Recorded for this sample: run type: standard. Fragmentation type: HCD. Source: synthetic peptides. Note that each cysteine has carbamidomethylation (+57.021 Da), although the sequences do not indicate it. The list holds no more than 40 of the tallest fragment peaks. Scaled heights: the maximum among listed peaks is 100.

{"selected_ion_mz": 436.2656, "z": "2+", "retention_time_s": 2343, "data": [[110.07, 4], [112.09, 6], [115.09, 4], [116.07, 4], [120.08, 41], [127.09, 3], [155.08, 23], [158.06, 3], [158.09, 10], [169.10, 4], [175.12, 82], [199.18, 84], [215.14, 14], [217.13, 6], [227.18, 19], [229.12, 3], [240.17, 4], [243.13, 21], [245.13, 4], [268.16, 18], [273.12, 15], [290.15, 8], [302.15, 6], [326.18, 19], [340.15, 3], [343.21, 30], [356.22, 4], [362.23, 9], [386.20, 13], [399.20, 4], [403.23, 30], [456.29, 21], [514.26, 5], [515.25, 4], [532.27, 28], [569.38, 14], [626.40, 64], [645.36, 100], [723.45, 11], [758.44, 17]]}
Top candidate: IILELDR (99%)
Modifications: none | Calculated mass: 870.5175 Da | Backbone bonds with an ion: 6 of 6 | Neutral mass: 870.517 Da
Matched peaks: y(5) (645.36); a(2) (199.18); y(1) (175.12); y(3) (403.23); y(4) (532.27); int(LE) (243.13); b(2) (227.18); y(6) (758.44); y(2)-NH3 (273.12); int(LE-CO) (215.14); y(3)-NH3 (386.20); y(1)-NH3 (158.09); y(2) (290.15); imm. R-NH3 (112.09); y(4)-H2O (514.26); y(4)-NH3 (515.25); int(ILE) (356.22); int(LD) (229.12)